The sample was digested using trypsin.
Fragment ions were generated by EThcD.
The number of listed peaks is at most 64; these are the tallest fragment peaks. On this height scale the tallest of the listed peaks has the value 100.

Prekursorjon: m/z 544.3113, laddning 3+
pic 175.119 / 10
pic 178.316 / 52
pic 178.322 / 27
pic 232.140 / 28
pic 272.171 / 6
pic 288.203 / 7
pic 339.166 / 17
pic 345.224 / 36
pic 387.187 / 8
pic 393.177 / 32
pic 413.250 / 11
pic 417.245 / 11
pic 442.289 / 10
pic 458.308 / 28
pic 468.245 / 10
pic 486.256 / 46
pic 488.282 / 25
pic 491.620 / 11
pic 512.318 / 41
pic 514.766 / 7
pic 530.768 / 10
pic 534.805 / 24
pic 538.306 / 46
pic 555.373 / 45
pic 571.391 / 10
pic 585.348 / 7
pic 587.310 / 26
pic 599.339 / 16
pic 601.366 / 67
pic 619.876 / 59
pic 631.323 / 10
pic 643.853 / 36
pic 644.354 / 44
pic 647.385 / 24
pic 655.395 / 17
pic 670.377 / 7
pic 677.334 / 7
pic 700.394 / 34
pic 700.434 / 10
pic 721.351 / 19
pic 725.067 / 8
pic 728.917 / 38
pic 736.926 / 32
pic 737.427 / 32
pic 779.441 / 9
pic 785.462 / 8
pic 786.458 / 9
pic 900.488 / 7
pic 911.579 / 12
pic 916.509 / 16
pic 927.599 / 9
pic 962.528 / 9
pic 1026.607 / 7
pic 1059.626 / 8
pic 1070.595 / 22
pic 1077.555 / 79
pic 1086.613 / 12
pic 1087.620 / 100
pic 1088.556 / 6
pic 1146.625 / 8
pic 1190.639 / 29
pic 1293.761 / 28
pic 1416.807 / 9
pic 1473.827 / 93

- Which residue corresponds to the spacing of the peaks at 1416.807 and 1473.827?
  Difference 57.020, in line with glycine (G) (residue mass 57.021).

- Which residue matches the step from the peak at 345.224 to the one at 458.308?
  The residue mass of leucine or isoleucine (L/I) is 113.084, which matches the gap of 113.084.

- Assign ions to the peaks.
  y1 +R	175.12
y2 +G	232.14
y3 +L	345.22
y4 +I	458.31
y5 +L	571.39
y8 +KLD	927.60
y11^2+ +PVD	619.88
y12^2+ +A	655.40
y13^2+ +Y	736.93
y13^3+	491.62
z4	442.29
z5 +L	555.37
z8 +KLD	911.58
z9 +D	1026.61
z12 +APV	1293.76
z12^2+	647.39
z14^2+ +TY	779.44
b4	393.18
b10^2+	530.77
b11^2+ +L	587.31
b12^2+ +I	643.85
b13^2+ +L	700.39
c3 +GTY	339.17
c7	721.35
c9 +KL	962.53
c10 +D	1077.56
c11 +L	1190.64
c13 +IL	1416.81
c14 +G	1473.83
parent-18^3+	538.31
b12^2+ isotope	644.35
y13^2+ isotope	737.43

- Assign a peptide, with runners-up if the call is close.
  GTYAPVDKLDLILGR
Estimated confidence: confident